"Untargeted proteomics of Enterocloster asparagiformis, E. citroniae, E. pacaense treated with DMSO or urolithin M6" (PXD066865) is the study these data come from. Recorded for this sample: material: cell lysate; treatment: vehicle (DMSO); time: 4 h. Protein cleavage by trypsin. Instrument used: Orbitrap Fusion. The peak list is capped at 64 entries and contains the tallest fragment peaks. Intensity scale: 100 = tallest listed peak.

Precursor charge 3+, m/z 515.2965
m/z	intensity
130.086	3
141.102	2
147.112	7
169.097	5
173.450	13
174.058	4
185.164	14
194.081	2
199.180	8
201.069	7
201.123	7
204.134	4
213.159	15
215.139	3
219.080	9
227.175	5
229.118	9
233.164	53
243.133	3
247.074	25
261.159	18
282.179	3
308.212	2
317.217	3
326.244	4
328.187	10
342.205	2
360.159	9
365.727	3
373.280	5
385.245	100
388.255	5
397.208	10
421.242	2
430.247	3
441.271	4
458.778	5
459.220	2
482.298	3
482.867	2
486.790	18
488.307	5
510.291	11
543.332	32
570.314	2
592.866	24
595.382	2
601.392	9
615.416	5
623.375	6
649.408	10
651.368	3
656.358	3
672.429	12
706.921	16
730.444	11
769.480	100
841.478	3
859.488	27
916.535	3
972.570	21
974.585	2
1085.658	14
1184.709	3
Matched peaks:
147.112  y1
204.134  y2
317.217  y3
388.255  y4
615.416  y6
308.212  y6++
730.444  y7
365.727  y7++
859.488  y8
430.247  y8++
972.570  y9
486.790  y9++
1085.658  y10
543.332  y10++
592.866  y11++
649.408  y12++
706.921  y13++
247.074  b2
360.159  b3
130.086  y1-NH3
841.478  y8-H2O
421.242  y8-H2O++
219.080  a2
326.244  internal IVL
328.187  internal DIV
441.271  internal DIVL
Interpretation: MDIVLLEDVKALGK, 99%
Modifications: none
Chemical formula: C69H122N16O21S
Theoretical neutral mass: 1542.8691 Da
Precursor mass error: -0.9 ppm
Neutral mass: 1542.868 Da
Residues whose order the peaks leave open: V9-K10
Probable co-eluting peptide: IFPAIDILK (2+, m/z 515.32): b2 261.159, y3 373.280, y4 488.307, y5 601.392, y6 672.429, y7 769.480